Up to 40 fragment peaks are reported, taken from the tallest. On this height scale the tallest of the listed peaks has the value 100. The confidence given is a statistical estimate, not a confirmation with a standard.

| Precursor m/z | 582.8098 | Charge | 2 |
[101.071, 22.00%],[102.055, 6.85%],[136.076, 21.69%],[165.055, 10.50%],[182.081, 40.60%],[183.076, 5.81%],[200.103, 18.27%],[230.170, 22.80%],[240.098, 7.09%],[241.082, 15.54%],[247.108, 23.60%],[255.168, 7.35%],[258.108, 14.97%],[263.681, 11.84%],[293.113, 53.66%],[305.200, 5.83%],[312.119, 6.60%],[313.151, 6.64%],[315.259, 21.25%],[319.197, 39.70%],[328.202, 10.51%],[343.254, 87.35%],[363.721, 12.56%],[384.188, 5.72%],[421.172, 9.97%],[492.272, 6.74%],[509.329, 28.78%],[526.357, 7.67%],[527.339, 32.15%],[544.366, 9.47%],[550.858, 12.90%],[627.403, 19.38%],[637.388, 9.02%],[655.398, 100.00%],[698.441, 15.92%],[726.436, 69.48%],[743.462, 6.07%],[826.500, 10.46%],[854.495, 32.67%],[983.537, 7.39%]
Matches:
1. [TMT6plex]-IPSQAQEY [99%]
Modifications: a TMT 6/10/11-plex tag on the N-terminus; Calculated monoisotopic mass: 1163.6025 Da; Precursor error: +2.1 ppm; Intensity explained: 78%; Cleavages seen: 6 of 7; Protein: Semenogelin-2 (SEMG2, Q02383); Measured neutral mass: 1163.605 Da; Specificity: one end was not made by the enzyme
Peak labels: 182.081 [y1]; 343.254 [b1]; 527.339 [b3]; 655.398 [b4]; 726.436 [b5]; 854.495 [b6]; 983.537 [b7]; 293.113 [y2-H2O]; 421.172 [y3-H2O]; 509.329 [b3-H2O]; 637.388 [b4-H2O]; 315.259 [a1]; 627.403 [a4]; 698.441 [a5]; 826.500 [a6]; 200.103 [QA internal]; 240.098 [QE-H2O internal]; 258.108 [QE internal]; 313.151 [PSQ internal]; 384.188 [PSQA internal]; 101.071 [imm Q]; 102.055 [imm E]; 136.076 [imm Y]; 230.170 [tag ion]

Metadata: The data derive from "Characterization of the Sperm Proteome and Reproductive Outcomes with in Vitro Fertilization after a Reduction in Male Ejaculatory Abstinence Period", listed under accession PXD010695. Species of origin: Homo sapiens. The sample: material: sperm from semen; clinical group: normal. Protease for the digest: trypsin. The measurements used Orbitrap Fusion as the mass spectrometer and HCD for fragmentation.